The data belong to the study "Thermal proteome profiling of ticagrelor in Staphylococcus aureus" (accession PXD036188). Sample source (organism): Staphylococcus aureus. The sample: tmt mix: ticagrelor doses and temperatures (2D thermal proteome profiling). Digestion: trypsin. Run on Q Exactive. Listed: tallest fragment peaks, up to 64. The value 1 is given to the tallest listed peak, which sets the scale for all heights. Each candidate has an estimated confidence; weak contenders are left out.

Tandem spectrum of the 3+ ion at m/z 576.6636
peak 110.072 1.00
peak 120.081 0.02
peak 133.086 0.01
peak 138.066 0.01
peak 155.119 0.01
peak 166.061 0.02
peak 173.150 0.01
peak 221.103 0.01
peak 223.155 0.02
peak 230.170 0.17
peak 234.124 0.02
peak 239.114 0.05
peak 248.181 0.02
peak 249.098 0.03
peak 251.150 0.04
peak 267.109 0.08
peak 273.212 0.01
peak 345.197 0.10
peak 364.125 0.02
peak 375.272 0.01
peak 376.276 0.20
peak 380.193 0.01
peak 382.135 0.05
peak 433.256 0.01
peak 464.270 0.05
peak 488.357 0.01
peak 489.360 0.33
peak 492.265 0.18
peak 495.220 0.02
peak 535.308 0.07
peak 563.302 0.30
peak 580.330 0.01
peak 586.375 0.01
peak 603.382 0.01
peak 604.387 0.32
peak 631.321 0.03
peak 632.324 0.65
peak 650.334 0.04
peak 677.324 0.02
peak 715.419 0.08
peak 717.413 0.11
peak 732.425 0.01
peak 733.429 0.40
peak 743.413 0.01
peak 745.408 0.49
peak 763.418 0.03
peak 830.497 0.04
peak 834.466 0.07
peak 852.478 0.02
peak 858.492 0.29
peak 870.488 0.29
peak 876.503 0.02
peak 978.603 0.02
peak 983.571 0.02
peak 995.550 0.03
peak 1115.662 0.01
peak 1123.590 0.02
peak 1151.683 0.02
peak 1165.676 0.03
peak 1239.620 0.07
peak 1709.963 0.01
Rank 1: [TMT6plex]-DFAS[Dehydrated]LLHEDLK[TMT6plex], 0.80
Measured neutral mass: 1726.969 Da
Matched peaks: imm H 110.072; imm F 120.081; internal LH-CO 223.155; tag ion 230.170; internal HE-CO 239.114; internal HE-H2O 249.098; internal LH 251.150; internal HE 267.109; b1 345.197; internal HED-H2O 364.125; y1 376.276; internal LHE 380.193; internal HED 382.135; internal S[Dehydrated]LLH 433.256; a2 464.270; y2 489.360; b2 492.265; internal LHED 495.220; a3 535.308; b3 563.302; y3-H2O 586.375; y3 604.387; b4 632.324; y4-H2O 715.419; a5 717.413; y4 733.429; b5 745.408; a6 830.497; y5-H2O 852.478; b6 858.492; y5 870.488; y6 983.571; b7 995.550; y8 1165.676; b9 1239.620